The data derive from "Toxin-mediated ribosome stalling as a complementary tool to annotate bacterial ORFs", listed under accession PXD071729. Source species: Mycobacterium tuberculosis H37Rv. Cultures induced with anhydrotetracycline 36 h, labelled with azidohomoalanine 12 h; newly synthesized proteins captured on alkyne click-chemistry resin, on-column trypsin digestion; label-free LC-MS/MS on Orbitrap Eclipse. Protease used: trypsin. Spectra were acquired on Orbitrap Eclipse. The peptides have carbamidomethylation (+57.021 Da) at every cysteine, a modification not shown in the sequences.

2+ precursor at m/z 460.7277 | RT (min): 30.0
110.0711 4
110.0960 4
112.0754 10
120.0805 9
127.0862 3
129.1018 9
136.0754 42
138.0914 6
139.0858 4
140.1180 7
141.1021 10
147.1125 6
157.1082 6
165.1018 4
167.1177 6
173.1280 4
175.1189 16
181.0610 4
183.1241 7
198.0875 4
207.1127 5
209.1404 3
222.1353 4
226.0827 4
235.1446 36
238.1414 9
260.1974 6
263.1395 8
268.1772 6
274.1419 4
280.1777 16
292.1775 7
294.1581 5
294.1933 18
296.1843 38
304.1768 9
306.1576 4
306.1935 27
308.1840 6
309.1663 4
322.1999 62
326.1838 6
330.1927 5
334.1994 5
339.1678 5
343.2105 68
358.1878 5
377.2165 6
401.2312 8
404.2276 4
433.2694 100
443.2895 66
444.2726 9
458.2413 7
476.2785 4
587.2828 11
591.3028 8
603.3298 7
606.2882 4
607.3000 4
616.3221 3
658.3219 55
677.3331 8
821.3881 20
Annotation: y1 +R = 175.1189 | y3 +PA = 343.2105 | y4 +D = 458.2413 | y5 +E = 587.2828 | y6 +A = 658.3219 | y7 +Y = 821.3881 | b2 +VY = 263.1395 | y1-18 = 157.1082 | y3-17 = 326.1838 | a2 = 235.1446 | immonium Y = 136.0754
Ranked matches: {"VYAEDPAR": 0.99}
Calculated monoisotopic mass: 919.4399 Da
Explained intensity: 32%
Bonds covered: 6 of 7
Source protein: Biotin-dependent 3-methylcrotonyl-coenzyme A carboxylase alpha1 subunit (accA1, P9WPQ3)
Taxon: Mycobacterium tuberculosis
Observed mass: 919.441 Da